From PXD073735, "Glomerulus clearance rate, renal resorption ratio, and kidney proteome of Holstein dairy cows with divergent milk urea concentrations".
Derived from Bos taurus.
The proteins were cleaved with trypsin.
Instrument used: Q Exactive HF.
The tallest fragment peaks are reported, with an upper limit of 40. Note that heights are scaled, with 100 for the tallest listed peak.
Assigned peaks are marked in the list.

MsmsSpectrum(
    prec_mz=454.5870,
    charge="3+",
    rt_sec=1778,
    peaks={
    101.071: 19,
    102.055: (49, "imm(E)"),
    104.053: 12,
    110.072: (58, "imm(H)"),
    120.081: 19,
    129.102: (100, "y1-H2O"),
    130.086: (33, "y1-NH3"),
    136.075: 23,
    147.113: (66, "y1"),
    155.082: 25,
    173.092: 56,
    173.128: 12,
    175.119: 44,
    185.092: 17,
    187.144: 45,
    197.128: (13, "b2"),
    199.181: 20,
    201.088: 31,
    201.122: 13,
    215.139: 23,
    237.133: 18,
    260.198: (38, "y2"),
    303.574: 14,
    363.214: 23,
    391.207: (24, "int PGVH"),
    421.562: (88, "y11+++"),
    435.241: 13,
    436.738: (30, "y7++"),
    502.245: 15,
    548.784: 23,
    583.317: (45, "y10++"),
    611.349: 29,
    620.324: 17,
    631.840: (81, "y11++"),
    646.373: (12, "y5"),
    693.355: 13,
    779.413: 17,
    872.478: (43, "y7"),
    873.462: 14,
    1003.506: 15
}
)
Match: VPGVHPEKEELK, 99%
Modified residues: none
Chemical formula: C61H100N16O19
Calculated monoisotopic mass: 1360.7351 Da
Error: +3.0 ppm
Intensity explained: 54%
Bonds covered: 6 of 11
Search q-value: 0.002
Measured neutral mass: 1360.739 Da